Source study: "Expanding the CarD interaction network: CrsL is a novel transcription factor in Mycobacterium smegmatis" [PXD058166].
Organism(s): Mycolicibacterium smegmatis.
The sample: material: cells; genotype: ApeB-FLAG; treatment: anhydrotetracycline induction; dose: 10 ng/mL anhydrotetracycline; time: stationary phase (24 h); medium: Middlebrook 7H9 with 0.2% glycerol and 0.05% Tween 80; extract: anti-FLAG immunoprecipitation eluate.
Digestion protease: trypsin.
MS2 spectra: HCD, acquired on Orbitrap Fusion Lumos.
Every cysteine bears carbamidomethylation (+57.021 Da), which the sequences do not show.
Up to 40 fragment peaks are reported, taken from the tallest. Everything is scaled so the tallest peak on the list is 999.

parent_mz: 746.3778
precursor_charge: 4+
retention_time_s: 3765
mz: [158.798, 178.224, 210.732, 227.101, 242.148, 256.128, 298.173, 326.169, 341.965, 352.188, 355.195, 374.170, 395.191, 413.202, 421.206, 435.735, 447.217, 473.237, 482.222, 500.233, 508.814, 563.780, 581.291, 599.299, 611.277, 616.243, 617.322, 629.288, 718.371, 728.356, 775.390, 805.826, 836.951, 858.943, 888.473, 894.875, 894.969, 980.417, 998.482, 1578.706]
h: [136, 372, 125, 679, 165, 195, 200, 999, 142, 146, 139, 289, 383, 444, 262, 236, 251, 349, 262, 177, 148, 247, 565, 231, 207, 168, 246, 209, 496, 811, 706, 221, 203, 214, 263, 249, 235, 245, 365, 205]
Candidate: QLWENAGAPEVDPDRFAVVIGTGLGGGEK, probability 0.90
Formula: C132H204N36O43
Theoretical neutral mass: 2981.4883 Da
Mass error: -2.1 ppm
Matched intensity: 32%
Cleavages seen: 8 of 28
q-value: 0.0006
Ion assignments:
- 242.148: b2
- 326.169: int. PEV
- 435.735: y10-H2O^2+
- 447.217: y5
- 617.322: y7
- 718.371: y8
- 775.390: y9
- 836.951: y17^2+
- 888.473: y10
- 998.482: b18^2+